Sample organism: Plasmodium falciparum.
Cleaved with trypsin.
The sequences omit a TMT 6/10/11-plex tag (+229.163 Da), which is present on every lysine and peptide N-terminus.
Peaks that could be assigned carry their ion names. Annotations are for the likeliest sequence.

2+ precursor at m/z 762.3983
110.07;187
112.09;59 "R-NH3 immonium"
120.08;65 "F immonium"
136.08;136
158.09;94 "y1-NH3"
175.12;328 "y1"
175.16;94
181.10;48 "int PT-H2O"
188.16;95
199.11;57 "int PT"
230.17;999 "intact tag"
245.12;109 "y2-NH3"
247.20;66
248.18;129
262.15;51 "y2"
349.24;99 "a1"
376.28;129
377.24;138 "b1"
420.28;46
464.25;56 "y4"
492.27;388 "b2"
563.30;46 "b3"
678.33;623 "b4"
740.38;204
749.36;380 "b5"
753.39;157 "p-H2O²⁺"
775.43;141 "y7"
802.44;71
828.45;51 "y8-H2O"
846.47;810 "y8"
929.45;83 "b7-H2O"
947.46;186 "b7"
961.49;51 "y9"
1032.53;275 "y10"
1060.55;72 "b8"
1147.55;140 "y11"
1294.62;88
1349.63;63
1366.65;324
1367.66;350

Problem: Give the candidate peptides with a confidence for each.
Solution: {"FDADAPTITTSR": "99%"}

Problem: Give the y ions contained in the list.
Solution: y1, y2, y4, y7, y8, y9, y10 and y11.

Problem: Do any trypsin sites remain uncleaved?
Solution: No missed sites.